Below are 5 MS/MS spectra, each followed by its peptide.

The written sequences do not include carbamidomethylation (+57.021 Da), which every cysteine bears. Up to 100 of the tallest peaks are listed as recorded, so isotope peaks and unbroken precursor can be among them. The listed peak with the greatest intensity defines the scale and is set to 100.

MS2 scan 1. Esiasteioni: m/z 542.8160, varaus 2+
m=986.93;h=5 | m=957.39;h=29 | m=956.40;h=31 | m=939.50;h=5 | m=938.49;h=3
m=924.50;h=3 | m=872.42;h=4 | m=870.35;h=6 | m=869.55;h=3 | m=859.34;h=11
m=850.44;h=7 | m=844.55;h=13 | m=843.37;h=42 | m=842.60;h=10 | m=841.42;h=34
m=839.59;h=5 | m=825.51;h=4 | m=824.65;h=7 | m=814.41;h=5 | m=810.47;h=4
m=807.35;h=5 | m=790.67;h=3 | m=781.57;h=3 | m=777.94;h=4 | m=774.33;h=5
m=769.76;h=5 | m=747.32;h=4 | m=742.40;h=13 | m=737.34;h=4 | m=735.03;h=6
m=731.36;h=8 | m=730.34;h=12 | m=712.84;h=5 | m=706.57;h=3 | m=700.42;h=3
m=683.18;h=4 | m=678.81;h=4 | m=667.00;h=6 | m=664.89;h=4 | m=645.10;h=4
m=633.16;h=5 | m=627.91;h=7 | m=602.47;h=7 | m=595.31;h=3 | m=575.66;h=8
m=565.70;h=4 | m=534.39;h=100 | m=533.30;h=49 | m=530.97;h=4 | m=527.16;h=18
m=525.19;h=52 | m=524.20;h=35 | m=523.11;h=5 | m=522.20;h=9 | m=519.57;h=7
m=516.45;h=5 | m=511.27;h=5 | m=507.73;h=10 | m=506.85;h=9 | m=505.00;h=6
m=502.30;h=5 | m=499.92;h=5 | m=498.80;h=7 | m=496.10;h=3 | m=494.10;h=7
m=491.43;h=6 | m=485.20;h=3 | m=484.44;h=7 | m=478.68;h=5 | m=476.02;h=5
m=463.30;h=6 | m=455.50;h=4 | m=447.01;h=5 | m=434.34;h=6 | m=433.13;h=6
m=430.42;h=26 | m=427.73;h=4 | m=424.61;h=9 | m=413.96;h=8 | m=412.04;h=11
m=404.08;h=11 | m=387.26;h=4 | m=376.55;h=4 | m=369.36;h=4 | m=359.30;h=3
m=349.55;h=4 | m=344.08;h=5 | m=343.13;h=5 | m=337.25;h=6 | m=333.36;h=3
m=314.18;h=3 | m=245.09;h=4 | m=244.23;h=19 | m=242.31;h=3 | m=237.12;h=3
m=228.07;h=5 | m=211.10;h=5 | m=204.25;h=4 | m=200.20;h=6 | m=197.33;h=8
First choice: KLLEEEVPK
Confidence: 99%
Modifications: none | Backbone bonds with an ion: 5 of 8 | Source protein: Phenylalanine ammonia-lyase (KP509_35G045000, A0A8T2QGH7) | Neutral mass: 1083.617 Da
Peak assignments: y_2 (244.23), b_3-H2O (337.25), y_3 (343.13), b_5-H2O (595.31), y_6 (730.34), b_6 (742.40), b_7 (841.42), b_7 iso1 (842.60), y_7 (843.37), y_7 iso1 (844.55), y_8-NH3 (939.50), y_8 (956.40)

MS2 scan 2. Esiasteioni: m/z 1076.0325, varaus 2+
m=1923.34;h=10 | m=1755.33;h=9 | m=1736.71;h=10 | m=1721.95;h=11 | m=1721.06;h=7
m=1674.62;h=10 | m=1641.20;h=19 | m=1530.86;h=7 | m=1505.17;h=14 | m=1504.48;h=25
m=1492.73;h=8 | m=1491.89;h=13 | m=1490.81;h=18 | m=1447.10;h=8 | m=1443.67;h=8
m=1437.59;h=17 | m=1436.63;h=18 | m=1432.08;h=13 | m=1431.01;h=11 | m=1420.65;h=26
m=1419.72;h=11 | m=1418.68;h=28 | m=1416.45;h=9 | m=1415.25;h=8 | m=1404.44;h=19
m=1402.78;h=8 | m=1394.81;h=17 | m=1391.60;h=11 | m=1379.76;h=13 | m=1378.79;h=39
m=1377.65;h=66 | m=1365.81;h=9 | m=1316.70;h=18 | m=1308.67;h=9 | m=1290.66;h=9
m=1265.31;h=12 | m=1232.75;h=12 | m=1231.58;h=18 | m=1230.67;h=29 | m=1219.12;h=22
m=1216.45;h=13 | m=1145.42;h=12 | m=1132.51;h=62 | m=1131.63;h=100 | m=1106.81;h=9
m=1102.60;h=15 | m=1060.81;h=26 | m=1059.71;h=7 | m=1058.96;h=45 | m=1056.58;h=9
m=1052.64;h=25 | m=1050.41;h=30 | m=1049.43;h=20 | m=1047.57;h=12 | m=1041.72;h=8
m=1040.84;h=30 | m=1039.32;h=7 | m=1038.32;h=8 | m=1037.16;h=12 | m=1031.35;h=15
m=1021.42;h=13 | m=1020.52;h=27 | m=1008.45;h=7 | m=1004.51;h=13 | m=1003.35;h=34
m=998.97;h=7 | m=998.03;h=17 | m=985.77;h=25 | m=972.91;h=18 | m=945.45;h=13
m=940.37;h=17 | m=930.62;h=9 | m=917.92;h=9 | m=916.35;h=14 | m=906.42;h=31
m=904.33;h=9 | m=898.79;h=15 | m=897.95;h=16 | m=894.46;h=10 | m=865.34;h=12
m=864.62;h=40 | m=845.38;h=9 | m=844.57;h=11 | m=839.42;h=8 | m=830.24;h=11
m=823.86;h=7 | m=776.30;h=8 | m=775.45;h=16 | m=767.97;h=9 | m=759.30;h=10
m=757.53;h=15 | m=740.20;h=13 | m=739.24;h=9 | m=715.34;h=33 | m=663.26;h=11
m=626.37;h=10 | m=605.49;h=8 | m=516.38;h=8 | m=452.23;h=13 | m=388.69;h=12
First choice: GPYNTQIFVGETEPADSVVK
Confidence: 99%
Modifications: none | Backbone bonds with an ion: 8 of 19 | Source protein: 30S ribosomal protein S21, chloroplastic (KP509_13G030700, A0A8T2TJX8) | Neutral mass: 2150.050 Da
Peak assignments: b_5-NH3 (516.38), y_7 (715.34), y_8 (844.57), b_8-NH3 (904.33), y_9 (945.45), b_9-NH3 (1003.35), b_9-NH3 iso1 (1004.51), b_9 (1020.52), b_9 iso1 (1021.42), y_19 2+ (1047.57), y_11 (1131.63), y_11 iso1 (1132.51), y_12 (1230.67), y_12 iso1 (1231.58), b_12-NH3 (1290.66), y_13 (1377.65), y_13 iso1 (1378.79), b_13-H2O (1418.68), b_13-H2O iso1 (1419.72), b_13 (1436.63), b_13 iso1 (1437.59), y_14 (1490.81), y_14 iso1 (1491.89)

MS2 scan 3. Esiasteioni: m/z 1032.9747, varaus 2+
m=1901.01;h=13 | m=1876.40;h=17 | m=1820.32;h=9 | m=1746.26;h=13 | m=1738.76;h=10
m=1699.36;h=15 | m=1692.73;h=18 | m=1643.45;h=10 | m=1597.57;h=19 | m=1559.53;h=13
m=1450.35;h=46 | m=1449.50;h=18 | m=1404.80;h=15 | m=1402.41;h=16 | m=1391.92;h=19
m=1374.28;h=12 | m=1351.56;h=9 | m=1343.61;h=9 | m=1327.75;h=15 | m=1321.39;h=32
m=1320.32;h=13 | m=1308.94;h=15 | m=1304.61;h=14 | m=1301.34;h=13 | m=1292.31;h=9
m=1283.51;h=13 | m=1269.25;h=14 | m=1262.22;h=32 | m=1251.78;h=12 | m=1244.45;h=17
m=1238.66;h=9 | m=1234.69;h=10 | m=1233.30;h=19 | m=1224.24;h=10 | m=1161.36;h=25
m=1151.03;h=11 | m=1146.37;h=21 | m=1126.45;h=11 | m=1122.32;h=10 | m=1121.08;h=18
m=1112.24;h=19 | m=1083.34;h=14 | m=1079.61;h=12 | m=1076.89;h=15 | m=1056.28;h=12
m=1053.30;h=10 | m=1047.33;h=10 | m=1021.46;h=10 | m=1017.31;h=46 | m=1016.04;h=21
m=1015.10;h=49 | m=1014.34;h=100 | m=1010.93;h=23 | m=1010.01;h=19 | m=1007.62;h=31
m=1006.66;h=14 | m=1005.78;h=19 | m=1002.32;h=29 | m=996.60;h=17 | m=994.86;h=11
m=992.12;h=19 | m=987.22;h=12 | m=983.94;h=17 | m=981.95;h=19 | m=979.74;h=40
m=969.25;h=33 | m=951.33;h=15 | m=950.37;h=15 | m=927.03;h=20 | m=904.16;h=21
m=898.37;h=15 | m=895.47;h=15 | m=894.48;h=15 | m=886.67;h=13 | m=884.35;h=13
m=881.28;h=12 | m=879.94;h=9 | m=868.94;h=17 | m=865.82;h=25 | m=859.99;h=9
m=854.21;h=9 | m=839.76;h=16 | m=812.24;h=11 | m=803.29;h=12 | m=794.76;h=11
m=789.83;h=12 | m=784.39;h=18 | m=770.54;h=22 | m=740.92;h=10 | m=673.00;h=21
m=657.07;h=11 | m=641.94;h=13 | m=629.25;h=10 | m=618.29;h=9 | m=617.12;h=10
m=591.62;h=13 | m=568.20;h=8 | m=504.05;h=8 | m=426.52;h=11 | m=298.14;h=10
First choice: DANDSIESSELTEAEEVVK
Confidence: 90%
Modifications: none | Backbone bonds with an ion: 7 of 18 | Source protein: GDT1 family protein (KP509_30G012000, A0A8T2R1V5) | Neutral mass: 2063.935 Da
Peak assignments: y_11 2+ (617.12), y_6-NH3 (657.07), y_7 (803.29), y_8 (904.16), y_9 (1017.31), y_10 (1146.37), b_11 (1161.36), y_11 (1233.30), b_12 (1262.22), y_12 (1320.32), b_13-NH3 (1374.28), y_13 (1449.50)

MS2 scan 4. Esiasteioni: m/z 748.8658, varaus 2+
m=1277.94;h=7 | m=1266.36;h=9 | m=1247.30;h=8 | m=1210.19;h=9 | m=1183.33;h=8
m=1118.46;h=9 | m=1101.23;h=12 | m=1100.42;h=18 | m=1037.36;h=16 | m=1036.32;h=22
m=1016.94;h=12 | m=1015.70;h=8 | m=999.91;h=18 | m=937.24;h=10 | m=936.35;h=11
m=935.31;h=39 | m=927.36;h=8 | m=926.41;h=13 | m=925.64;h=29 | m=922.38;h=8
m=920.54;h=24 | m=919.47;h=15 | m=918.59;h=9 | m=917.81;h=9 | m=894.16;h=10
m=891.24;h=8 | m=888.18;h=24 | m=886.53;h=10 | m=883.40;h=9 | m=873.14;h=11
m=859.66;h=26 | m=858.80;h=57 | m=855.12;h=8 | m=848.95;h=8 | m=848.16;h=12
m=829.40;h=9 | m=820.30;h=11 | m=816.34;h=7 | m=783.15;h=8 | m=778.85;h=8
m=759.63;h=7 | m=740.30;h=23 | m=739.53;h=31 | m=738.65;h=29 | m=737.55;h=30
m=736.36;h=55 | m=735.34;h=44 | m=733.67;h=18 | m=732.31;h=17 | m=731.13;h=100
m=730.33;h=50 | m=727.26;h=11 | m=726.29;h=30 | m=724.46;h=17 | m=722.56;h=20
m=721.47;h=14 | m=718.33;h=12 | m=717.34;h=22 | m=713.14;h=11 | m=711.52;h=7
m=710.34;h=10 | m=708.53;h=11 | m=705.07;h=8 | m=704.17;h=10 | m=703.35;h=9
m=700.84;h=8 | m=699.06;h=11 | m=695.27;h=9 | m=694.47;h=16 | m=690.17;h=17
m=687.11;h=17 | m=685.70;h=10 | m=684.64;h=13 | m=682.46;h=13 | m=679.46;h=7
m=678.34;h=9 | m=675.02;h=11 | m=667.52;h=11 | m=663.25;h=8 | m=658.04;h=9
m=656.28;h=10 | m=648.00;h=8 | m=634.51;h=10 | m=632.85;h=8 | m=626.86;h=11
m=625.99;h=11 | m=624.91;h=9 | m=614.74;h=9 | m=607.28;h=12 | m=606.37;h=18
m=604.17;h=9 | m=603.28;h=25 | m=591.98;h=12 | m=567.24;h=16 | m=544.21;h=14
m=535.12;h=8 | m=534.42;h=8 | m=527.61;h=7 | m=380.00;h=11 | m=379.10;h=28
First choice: ETTETSIENLFGR
Confidence: 99%
Modifications: none | Backbone bonds with an ion: 6 of 12 | Source protein: Uncharacterized protein (KP509_07G019100, A0A8T2UCG8) | Neutral mass: 1495.717 Da
Peak assignments: y_3 (379.10), b_5-H2O (544.21), y_5 (606.37), y_6 (735.34), parent-H2O 2+ (739.53), b_8 (891.24), y_8 (935.31), y_8 iso1 (936.35), y_9 (1036.32), y_9 iso1 (1037.36), b_10-H2O (1100.42), b_10-H2O iso1 (1101.23), b_10 (1118.46), y_11 (1266.36)

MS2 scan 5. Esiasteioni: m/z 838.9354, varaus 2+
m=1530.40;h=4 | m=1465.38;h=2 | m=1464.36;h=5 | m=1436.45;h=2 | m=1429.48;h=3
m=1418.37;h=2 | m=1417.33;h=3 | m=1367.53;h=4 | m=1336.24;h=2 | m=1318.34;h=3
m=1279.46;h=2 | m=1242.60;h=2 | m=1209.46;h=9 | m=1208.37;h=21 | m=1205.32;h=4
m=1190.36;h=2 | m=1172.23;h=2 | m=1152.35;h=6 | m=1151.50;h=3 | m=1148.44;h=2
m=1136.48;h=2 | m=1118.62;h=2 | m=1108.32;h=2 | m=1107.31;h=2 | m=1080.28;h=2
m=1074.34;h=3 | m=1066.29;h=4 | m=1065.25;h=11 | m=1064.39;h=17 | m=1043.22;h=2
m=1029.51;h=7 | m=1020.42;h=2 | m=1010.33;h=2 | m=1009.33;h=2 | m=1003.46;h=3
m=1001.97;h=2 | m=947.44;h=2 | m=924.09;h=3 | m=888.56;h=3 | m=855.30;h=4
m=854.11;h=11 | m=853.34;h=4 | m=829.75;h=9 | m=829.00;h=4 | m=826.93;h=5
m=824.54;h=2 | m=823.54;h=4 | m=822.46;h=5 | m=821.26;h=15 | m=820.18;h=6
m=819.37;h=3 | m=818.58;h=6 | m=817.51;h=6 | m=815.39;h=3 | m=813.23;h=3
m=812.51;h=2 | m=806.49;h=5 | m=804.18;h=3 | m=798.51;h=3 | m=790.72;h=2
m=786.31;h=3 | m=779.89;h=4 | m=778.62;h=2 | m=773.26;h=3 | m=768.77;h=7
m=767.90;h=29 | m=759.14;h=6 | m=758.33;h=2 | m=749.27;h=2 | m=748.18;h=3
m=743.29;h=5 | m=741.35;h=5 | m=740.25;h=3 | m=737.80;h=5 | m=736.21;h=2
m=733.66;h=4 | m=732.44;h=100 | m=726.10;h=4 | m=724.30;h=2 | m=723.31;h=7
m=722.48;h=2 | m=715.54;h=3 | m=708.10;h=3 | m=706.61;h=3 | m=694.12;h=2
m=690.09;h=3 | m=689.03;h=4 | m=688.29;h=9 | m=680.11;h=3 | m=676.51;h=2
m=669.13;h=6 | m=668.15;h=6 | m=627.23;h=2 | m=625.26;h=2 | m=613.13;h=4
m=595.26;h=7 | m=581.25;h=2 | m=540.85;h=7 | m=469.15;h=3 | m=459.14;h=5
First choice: AAAPSAGSPLWSSAYLK
Confidence: 99%
Modifications: none | Backbone bonds with an ion: 9 of 16 | Source protein: Phosphatidylinositol-specific phospholipase C X domain-containing protein (KP509_10G080100, A0A8T2U107) | Neutral mass: 1675.856 Da
Peak assignments: b_6 (469.15), y_5 (581.25), b_8 (613.13), y_6 (668.15), y_14 2+ (732.44), y_15 2+ (767.90), parent-H2O 2+ (829.75), y_7 (854.11), y_7 iso1 (855.30), b_11 (1009.33), y_9 (1064.39), y_9 iso1 (1065.25), y_10 (1151.50), y_11 (1208.37), y_11 iso1 (1209.46), y_12 (1279.46)

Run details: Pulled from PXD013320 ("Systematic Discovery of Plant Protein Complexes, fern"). The sample was taken from Ceratopteris richardii. Native protein complexes of fern (Ceratopteris richardii) frond extract were separated by size exclusion chromatography to profile co-fractionating proteins. Runs are consecutive fractions of a single separation, with no treatment comparison. Digest: trypsin. MS used: Orbitrap Fusion. The fragment scans are low resolution (about ±0.5 m/z).